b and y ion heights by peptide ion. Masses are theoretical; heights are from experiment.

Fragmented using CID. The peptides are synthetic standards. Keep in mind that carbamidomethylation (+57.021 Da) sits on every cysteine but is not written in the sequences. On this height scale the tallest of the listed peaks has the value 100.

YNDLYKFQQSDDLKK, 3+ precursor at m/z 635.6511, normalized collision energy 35
(275.208,1) (y2)
(353.193,2) (y6^2)
(388.292,6) (y3)
(393.140,3) (b3)
(417.222,2) (y7^2)
(472.729,6) (b7^2)
(481.251,4) (y8^2)
(503.319,6) (y4)
(506.225,4) (b4)
(536.759,5) (b8^2)
(554.785,19) (y9^2)
(600.788,4) (b9^2)
(618.346,18) (y5)
(618.833,6) (y10^2)
(669.288,1) (b5)
(700.364,3) (y11^2)
(701.817,2) (b11^2)
(705.378,17) (y6)
(756.906,2) (y12^2)
(759.331,5) (b12^2)
(797.383,10) (b6)
(814.420,100) (y13^2)
(833.436,12) (y7)
(871.441,21) (y14^2)
(879.920,2) (b14^2)
(944.451,7) (b7)
(961.495,2) (y8)
(1072.510,2) (b8)
(1108.563,4) (y9)

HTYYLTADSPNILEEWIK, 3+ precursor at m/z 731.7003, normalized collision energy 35
(260.197,4) (y2)
(288.163,3) (y4^2)
(390.190,6) (b6^2)
(402.177,1) (b3)
(425.708,3) (b7^2)
(446.276,16) (y3)
(465.768,2) (y7^2)
(483.222,6) (b8^2)
(526.738,15) (b9^2)
(565.241,6) (b4)
(571.316,44) (y9^2)
(575.319,24) (y4)
(614.832,16) (y10^2)
(632.286,6) (b11^2)
(672.346,5) (y11^2)
(678.325,20) (b5)
(688.828,35) (b12^2)
(704.361,40) (y5)
(707.864,10) (y12^2)
(745.370,23) (b13^2)
(758.388,6) (y13^2)
(779.372,14) (b6)
(809.891,26) (b14^2)
(814.930,1) (y14^2)
(817.445,64) (y6)
(850.409,12) (b7)
(874.412,30) (b15^2)
(930.529,7) (y7)
(965.436,18) (b8)
(967.452,37) (b16^2)
(1023.994,100) (b17^2)
(1044.572,8) (y8)
(1052.468,30) (b9)
(1141.625,28) (y9)
(1228.657,5) (y10)
(1263.564,4) (b11)
(1343.684,6) (y11)
(1376.648,2) (b12)

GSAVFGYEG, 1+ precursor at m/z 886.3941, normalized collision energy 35
(368.145,3) (y3)
(425.167,2) (y4)
(462.235,7) (b5)
(519.256,4) (b6)
(572.235,29) (y5)
(671.304,8) (y6)
(682.320,44) (b7)
(742.341,3) (y7)
(811.362,100) (b8)
(829.373,6) (y8)

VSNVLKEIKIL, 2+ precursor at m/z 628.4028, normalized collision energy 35
(245.186,7) (y2)
(301.151,5) (b3)
(372.255,6) (y6^2)
(373.281,7) (y3)
(400.219,6) (b4)
(442.266,2) (b8^2)
(478.331,1) (y8^2)
(486.365,7) (y4)
(506.314,22) (b9^2)
(513.303,9) (b5)
(535.353,8) (y9^2)
(562.856,100) (b10^2)
(578.869,10) (y10^2)
(615.408,4) (y5)
(641.398,2) (b6)
(743.503,8) (y6)
(770.441,11) (b7)
(856.587,11) (y7)
(883.525,31) (b8)
(955.655,3) (y8)
(1011.620,27) (b9)
(1124.704,2) (b10)

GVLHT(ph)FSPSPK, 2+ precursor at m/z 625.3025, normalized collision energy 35
(244.166,25) (y2)
(258.145,4) (y5^2)
(270.181,4) (b3)
(331.198,6) (y3)
(331.679,2) (y6^2)
(368.165,1) (b6^2)
(407.240,20) (b4)
(411.681,7) (b7^2)
(422.186,4) (y7^2)
(428.250,46) (y4)
(460.207,2) (b8^2)
(490.716,76) (y8^2)
(503.723,9) (b9^2)
(515.282,31) (y5)
(547.258,100) (y9^2)
(552.250,7) (b10^2)
(588.254,11) (b5)
(596.792,10) (y10^2)
(662.351,36) (y6)
(735.323,13) (b6)
(822.355,27) (b7)
(843.365,23) (y7)
(919.407,3) (b8)
(980.424,13) (y8)
(1006.439,12) (b9)
(1093.508,4) (y9)
(1103.492,10) (b10)

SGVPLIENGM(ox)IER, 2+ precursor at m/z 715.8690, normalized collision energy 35
(304.162,1) (y2)
(454.266,3) (b5)
(564.281,1) (y4)
(567.350,8) (b6)
(594.308,100) (y10^2)
(621.302,3) (y5)
(643.842,3) (y11^2)
(696.393,3) (b7)
(735.345,4) (y6)
(810.436,2) (b8)
(864.388,13) (y7)
(977.472,6) (y8)
(1090.556,1) (y9)
(1127.577,1) (b11)
(1187.609,6) (y10)
(1256.619,2) (b12)

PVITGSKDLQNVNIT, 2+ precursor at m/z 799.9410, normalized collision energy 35
(310.213,5) (b3)
(347.193,3) (y3)
(411.260,3) (b4)
(446.261,1) (y4)
(456.263,1) (b9^2)
(468.282,2) (b5)
(555.314,3) (b6)
(560.304,2) (y5)
(577.314,4) (b11^2)
(626.848,18) (b12^2)
(683.409,49) (b7)
(688.362,5) (y6)
(740.412,100) (b14^2)
(751.415,2) (y14^2)
(911.520,9) (b9)
(916.473,1) (y8)
(1039.578,16) (b10)
(1044.568,2) (y9)
(1131.600,2) (y10)
(1153.621,7) (b11)
(1188.622,2) (y11)
(1252.690,30) (b12)
(1289.670,4) (y12)
(1366.733,3) (b13)
(1402.754,2) (y13)

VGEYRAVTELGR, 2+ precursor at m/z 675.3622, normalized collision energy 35
(286.140,1) (b3)
(345.224,22) (y3)
(474.267,3) (y4)
(503.254,1) (b9^2)
(532.796,100) (y9^2)
(559.796,2) (b10^2)
(575.315,10) (y5)
(588.306,3) (b11^2)
(597.317,2) (y10^2)
(605.304,6) (b5)
(745.420,21) (y7)
(775.410,6) (b7)
(876.457,2) (b8)
(1005.500,30) (b9)
(1118.584,6) (b10)
(1175.605,7) (b11)
(1193.627,3) (y10)

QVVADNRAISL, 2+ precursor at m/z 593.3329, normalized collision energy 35
(219.134,89) (y2)
(228.134,22) (b2)
(327.203,17) (b3)
(332.218,11) (y3)
(398.240,6) (b4)
(427.728,72) (b8^2)
(430.235,17) (y8^2)
(479.769,17) (y9^2)
(484.270,100) (b9^2)
(513.267,28) (b5)
(527.786,72) (b10^2)
(529.304,22) (y10^2)
(559.356,17) (y5)
(673.399,50) (y6)
(783.411,11) (b7)
(788.426,50) (y7)
(854.448,28) (b8)
(859.463,83) (y8)
(958.532,100) (y9)
(967.532,89) (b9)
(1057.600,6) (y10)